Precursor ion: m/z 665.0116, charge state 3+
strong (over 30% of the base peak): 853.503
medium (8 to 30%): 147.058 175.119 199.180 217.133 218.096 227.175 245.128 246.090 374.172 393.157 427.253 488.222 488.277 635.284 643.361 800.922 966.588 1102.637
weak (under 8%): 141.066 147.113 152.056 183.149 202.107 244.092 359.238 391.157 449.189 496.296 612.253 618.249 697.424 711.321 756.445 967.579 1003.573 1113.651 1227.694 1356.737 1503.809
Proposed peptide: C[Propionamide]AFPFENFLPLFHLAR
How sure: likely
Measured neutral mass: 1992.013 Da
Peak annotations:
147.058 → a1
175.119 → y1
217.133 → internal-FP-CO
218.096 → a2
244.092 → internal-EN
245.128 → internal-FP
246.090 → b2
359.238 → y3
374.172 → internal-PFE
391.157 → internal-FEN
393.157 → b3
427.253 → y7 2+
496.296 → y4
635.284 → internal-PFENF
643.361 → y5
756.445 → y6
800.922 → y13 2+
853.503 → y7
966.588 → y8
1113.651 → y9
1227.694 → y10
1356.737 → y11
1503.809 → y12

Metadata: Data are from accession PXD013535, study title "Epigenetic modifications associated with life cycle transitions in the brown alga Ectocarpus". The sample was obtained from Ectocarpus siliculosus. Sample conditions: strain: Ec32; material: histones from isolated nuclei; extract: acid-extracted histones, SDS-PAGE gel band, protease digest. enzyme=trypsin. Spectra were acquired by HCD fragmentation; the instrument was Q Exactive HF-X.